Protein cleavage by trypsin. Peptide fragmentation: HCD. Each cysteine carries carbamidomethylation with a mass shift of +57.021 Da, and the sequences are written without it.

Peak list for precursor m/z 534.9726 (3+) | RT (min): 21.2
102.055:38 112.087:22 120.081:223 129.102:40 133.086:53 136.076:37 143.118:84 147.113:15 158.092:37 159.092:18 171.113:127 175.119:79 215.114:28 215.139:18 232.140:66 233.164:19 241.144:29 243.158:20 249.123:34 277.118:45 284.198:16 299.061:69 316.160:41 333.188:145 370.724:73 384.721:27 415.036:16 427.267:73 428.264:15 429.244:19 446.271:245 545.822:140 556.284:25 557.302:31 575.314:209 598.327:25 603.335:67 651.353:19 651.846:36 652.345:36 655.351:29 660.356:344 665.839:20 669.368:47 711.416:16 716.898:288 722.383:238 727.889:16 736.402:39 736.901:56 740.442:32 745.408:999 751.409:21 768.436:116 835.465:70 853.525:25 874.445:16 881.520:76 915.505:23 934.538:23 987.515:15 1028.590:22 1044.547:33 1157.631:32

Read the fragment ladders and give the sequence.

The precursor appears at m/z 534.9726 with charge 3+; its neutral mass is 1601.896 Da.

y series | from C-terminus | start H2O + H+ (19.018):
y1 175.119: +156.101 = R
y2 232.140: +57.021 = G
y3 333.188: +101.048 = T
y4 446.271: +113.083 = L/I
y5 575.314: +129.043 = E
y6 722.383: +147.069 = F
y7 835.465: +113.082 = L/I
y8 934.538: +99.073 = V
Between the last y ion and the whole peptide (MH+): 668.37 = a gap that this step does not resolve

The b-ion series, read from the N-terminus, with a start of 1.007 (one proton):
b2 171.113: +170.106 = perhaps A + V, or G + L/I (order unknown)
b3 284.198: +113.085 = L/I
b ion 669.368: +385.170 = a gap that this step does not resolve
b ion 768.436: +99.068 = V
b ion 881.520: +113.084 = L/I
b ion 1028.590: +147.070 = F
b ion 1157.631: +129.041 = E

Putting the steps together: (170.106 Da)L(385.170 Da)VLFELTGR. This is not a full sequence. I and L are not distinguished.

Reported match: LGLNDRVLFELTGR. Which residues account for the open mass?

170.106 = LG (calculated 170.106)
385.170 = NDR (calculated 385.171)
Whole peptide: calculated 1601.889 Da, measured 1601.896.

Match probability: 99%
Peak labels: {"y1": 175.119, "y2": 232.140, "y3": 333.188, "y4": 446.271, "y5": 575.314, "y6": 722.383, "y7": 835.465, "y8": 934.538, "y9(2+)": 545.822, "y10(2+)": 603.335, "y11(2+)": 660.356, "y12(2+)": 716.898, "y13(2+)": 745.408, "b2": 171.113, "b3": 284.198, "b6": 669.368, "b7": 768.436, "b7(2+)": 384.721, "b8": 881.520, "b9": 1028.590, "b10": 1157.631, "y1-17": 158.092, "y2-17": 215.114, "y3-17": 316.160, "y4-18": 428.264, "y4-17": 429.244, "y5-18": 557.302, "y11-17(2+)": 651.846, "y13-18(2+)": 736.402, "y13-17(2+)": 736.901, "b6-18": 651.353, "b6-17": 652.345, "b7-17": 751.409, "a2": 143.118, "a7": 740.442, "a8": 853.525, "int(LT)": 215.139, "int(FE-28)": 249.123, "int(FE)": 277.118, "immonium E": 102.055, "immonium R-17": 112.087, "immonium F": 120.081}